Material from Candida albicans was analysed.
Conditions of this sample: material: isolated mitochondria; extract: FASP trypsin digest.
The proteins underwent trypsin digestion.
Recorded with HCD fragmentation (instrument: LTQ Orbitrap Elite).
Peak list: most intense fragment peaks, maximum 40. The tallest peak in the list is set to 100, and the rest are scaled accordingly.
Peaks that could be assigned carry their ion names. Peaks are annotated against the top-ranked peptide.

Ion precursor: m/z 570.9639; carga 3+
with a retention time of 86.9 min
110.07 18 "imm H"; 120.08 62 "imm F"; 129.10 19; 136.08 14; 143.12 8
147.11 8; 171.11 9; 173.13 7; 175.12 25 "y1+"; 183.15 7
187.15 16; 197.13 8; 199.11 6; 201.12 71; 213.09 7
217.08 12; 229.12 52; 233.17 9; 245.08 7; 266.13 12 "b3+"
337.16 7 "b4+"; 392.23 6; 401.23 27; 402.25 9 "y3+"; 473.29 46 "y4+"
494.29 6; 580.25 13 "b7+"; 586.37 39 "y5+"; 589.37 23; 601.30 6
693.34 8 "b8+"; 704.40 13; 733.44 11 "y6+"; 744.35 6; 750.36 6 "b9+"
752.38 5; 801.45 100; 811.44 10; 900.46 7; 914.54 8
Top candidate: GAHAGEGLGNNFLANIR
Probability: 99%
Mods: none | Elemental formula: C73H115N25O23 | Theoretical neutral mass: 1709.8598 Da | Intensity explained: 35% | Cleavages seen: 10 of 16 | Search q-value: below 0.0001 | Protein match: Obg-like ATPase 1 (YBN5, A0A1D8PDE8) | Protein positions: 99-115 | Order not shown by the fragments: G1-H3, G5-G7, N15-I16